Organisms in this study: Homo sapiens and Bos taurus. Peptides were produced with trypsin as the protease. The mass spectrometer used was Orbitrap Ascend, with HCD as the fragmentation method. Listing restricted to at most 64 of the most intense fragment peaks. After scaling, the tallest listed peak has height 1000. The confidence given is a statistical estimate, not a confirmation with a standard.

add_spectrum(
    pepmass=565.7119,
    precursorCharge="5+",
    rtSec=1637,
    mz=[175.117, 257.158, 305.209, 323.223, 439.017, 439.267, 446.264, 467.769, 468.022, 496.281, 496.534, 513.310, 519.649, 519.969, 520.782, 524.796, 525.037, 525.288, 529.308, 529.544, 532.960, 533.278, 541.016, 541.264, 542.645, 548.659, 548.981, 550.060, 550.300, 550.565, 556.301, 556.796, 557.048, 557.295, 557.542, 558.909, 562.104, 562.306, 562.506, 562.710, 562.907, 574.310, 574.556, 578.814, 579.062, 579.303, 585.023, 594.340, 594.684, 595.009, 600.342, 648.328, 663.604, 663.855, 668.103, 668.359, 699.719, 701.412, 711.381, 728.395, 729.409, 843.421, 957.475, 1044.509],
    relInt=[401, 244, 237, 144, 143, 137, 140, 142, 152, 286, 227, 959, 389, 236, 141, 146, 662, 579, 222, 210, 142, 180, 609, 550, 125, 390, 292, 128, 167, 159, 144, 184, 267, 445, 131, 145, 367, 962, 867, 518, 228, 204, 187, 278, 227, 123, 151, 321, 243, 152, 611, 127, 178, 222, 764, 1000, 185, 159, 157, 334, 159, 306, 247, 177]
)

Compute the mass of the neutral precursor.
2823.523 Da, obtained as 5 × (m/z − 1.00728).

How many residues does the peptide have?
Peptide length = 16 residues.

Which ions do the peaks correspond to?
175.117 y1, 513.310 y4, 257.158 y4^2+, 600.342 y5, 728.395 y6, 843.421 y7, 957.475 y8, 1044.509 y9, 519.649 b5^3+, 548.659 b6^3+, 594.340 b7^3+, 699.719 b10^3+, 496.281 y4-17, 711.381 y6-17, 562.104 precursor-18^5+, 562.306 precursor-17^5+, 562.506 precursor-17^5+ isotope, 562.710 precursor-17^5+ 2nd isotope, 562.907 precursor-17^5+ 3rd isotope

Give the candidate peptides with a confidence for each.
1) (tmtpro)-EK(tmtpro)K(tmtpro)EESHSNDQSPQIR (0.99)

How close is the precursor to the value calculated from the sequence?
Calculated m/z 565.7132 implies an error of -2.3 ppm.

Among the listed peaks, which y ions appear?
y1, y4, y5, y6, y7, y8 and y9.

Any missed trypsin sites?
The peptide has 2, after K2 and K3.